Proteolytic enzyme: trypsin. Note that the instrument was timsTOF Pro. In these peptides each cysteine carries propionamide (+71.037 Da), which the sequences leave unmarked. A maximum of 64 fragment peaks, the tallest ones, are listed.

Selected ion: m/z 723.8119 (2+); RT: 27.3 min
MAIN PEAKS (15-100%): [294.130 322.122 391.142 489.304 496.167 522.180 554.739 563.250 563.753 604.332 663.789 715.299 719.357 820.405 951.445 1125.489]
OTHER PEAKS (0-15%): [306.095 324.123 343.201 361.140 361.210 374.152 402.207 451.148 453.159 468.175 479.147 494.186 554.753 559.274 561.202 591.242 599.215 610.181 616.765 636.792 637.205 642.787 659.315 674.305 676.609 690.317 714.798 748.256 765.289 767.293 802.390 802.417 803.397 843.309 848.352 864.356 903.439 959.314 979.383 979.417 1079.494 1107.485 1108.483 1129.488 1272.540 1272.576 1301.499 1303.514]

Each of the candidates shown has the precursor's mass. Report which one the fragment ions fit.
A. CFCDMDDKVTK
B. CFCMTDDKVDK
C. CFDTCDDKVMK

B, sequence CFCMTDDKVDK. The matched b and y ions number 7 for A, 12 for B and 5 for C.

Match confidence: firm
Fragment ions:
1125.489  y9
820.405  y7
951.445  y8
294.130  a2
496.167  b3
489.304  y4
604.332  y5
719.357  y6
322.122  b2
715.299  prec-17^2+
563.250  y9^2+
554.739  y9-17^2+
361.210  y3
468.175  a3
803.397  y7-18 isotope
802.390  y7-18
1272.576  y10
636.792  y10^2+
1107.485  y9-18
453.159  internal FCM
306.095  internal CM
343.201  y3-18
714.798  prec-18^2+